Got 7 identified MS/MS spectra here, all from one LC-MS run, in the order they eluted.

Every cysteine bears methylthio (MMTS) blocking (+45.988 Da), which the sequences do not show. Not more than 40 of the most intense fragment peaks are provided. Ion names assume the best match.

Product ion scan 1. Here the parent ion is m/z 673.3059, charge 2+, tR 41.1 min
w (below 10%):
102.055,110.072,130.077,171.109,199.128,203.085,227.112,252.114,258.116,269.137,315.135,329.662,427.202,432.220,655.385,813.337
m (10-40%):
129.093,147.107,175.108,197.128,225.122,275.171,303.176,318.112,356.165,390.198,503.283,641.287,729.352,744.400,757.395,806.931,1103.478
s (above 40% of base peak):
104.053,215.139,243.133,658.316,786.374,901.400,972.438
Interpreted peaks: a1 102.055, M immonium 104.053, MA internal 203.085, a2 215.139, b2-H2O 225.122, b2 243.133, y2 303.176, MAD internal 318.112, b3-H2O 356.165, b4-H2O 427.202, y3 432.220, y5-NH3 641.287, y5 658.316, y6 729.352, y7 786.374, y8 901.400, y9 972.438, y10 1103.478
Likeliest peptide: ELMADGAPEEQR - confident, 99%
Modifications: none | Species: Gallus gallus

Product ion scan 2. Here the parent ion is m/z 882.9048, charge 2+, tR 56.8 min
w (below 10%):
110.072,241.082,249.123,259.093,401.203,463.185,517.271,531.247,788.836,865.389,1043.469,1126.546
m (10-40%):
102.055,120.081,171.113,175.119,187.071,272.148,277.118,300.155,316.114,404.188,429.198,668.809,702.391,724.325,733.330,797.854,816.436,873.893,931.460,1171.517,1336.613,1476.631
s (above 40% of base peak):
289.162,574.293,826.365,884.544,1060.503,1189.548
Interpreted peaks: E immonium 102.055, F immonium 120.081, b2 171.113, y1 175.119, GE internal 187.071, EE-H2O internal 241.082, EF-CO internal 249.123, EE internal 259.093, EF internal 277.118, y2 289.162, b3 300.155, GEE internal 316.114, a4 401.203, y3 404.188, b4 429.198, GEEF internal 463.185, y4 517.271, y5 574.293, y11++ 668.809, y6 702.391, y12-H2O++ 724.325, y12++ 733.330, y13++ 797.854, y7 816.436, y14++ 826.365, parent-H2O++ 873.893, y8 931.460, y9-NH3 1043.469, y9 1060.503, y10 1189.548, y11 1336.613
Likeliest peptide: IGEEFEEDNKGLDNR - confident, 99%
Modifications: none | Species: Gallus gallus

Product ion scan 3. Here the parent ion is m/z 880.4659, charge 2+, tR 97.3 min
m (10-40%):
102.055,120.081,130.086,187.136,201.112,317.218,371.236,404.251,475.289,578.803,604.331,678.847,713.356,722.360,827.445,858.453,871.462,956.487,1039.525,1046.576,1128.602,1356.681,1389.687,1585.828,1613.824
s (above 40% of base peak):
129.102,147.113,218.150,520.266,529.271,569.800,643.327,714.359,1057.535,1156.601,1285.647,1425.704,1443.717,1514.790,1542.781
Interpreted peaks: E immonium 102.055, y1-H2O 129.102, y1-NH3 130.086, y1 147.113, y2 218.150, y3 317.218, b3 371.236, y4 404.251, y5 475.289, b9-H2O++ 520.266, b9++ 529.271, b10-H2O++ 569.800, b10++ 578.803, y6 604.331, b11++ 643.327, b12++ 678.847, b13-H2O++ 713.356, b6 714.359, b13++ 722.360, b7 827.445, parent-H2O++ 871.462, b8 956.487, b9-H2O 1039.525, y10 1046.576, b9 1057.535, a10 1128.602, b10 1156.601, b11 1285.647, b12 1356.681, y13 1389.687, b13-H2O 1425.704, b13 1443.717, a14 1514.790, b14 1542.781, a15 1585.828, b15 1613.824
Likeliest peptide: TIRPMDIETVEASVAK - confident, 99%
Modifications: none | Species: Gallus gallus

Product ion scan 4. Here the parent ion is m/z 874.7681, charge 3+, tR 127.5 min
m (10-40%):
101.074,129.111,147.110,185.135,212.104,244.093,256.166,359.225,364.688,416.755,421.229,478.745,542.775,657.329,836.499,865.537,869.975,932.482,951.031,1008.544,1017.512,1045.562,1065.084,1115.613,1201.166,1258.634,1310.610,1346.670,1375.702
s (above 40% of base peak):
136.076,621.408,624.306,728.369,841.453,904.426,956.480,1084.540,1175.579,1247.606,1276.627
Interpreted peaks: Y immonium 136.076, y1 147.110, DQ internal 244.093, b7++ 364.688, b8++ 421.229, b9++ 478.745, b10++ 542.775, b11++ 624.306, b6 657.329, b7 728.369, b8 841.453, y8 904.426, b9 956.480, y9 1017.512, b10 1084.540, y11 1175.579, b11 1247.606, y12 1276.627, b12 1346.670, y13 1375.702
Likeliest peptide: RAEVSNAIDQYVTGTIGEDEDLVK - fairly confident, 90%
Modifications: none

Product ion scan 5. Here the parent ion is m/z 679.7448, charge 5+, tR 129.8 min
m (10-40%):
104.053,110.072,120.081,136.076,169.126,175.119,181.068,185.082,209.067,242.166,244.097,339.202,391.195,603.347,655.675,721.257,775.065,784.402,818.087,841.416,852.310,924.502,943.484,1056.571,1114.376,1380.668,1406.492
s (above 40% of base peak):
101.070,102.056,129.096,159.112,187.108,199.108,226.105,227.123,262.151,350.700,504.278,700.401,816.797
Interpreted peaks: Q immonium 101.070, a1 102.056, M immonium 104.053, H immonium 110.072, F immonium 120.081, y1 175.119, b2 244.097, y2 262.151, PQL internal 339.202, y6++ 350.700, y3 391.195, y4 504.278, y5 603.347, y6 700.401, y13-NH3++ 784.402, b20+++ 818.087, y8 943.484, y9 1056.571
Likeliest peptide: ENPQLLQQISQHQEHFIHMLNEPVIESR - fairly confident, 90%
Modifications: none | Species: Gallus gallus

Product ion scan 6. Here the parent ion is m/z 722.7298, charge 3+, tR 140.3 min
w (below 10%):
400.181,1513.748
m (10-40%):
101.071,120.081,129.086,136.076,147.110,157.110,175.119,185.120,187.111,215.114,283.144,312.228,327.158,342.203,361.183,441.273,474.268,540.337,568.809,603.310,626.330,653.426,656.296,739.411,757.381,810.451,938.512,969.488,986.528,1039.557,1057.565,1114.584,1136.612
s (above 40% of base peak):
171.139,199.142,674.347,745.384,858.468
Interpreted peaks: Q immonium 101.071, y1 175.119, b2 199.142, b3 312.228, LLD internal 342.203, y3 361.183, PSSQ internal 400.181, VLLD internal 441.273, y4 474.268, b5 540.337, y5 603.310, b6 653.426, y6 674.347, y7 745.384, y15++ 757.381, y8 858.468, y9 986.528, y10-H2O 1039.557, y10 1057.565, y11 1114.584, y15 1513.748
Likeliest peptide: VVLLDLPSSQGAQLAAELGER - confident, 99%
Modifications: none | Species: Gallus gallus

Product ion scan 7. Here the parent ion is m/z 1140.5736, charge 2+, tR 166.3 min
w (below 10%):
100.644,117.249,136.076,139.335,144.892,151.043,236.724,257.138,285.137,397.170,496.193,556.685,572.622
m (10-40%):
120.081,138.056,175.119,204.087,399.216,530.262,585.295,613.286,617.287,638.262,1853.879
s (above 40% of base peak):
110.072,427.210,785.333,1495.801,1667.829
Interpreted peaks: H immonium 110.072, F immonium 120.081, y1 175.119, FH-CO internal 257.138, FH internal 285.137, a4 399.216, b4 427.210, HWGD internal 496.193, y4 530.262, a5 585.295, b5 613.286, y5 617.287, b7 785.333, y13 1495.801, y15 1667.829
Likeliest peptide: AAFHWGDPLALEELLSPEER - fairly confident, 90%
Modifications: none | Species: Gallus gallus

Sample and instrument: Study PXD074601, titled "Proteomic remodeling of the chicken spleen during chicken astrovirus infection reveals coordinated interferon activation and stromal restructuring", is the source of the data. Origin (species): Gallus gallus. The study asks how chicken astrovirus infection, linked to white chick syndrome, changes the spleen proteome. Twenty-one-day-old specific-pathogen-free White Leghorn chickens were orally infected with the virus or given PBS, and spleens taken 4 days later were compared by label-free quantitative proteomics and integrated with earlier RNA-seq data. The sample: strain: specific-pathogen-free White Leghorn; material: spleen; time: 4 days post-infection. Digestion of the proteins employed trypsin. Data acquired on Q Exactive.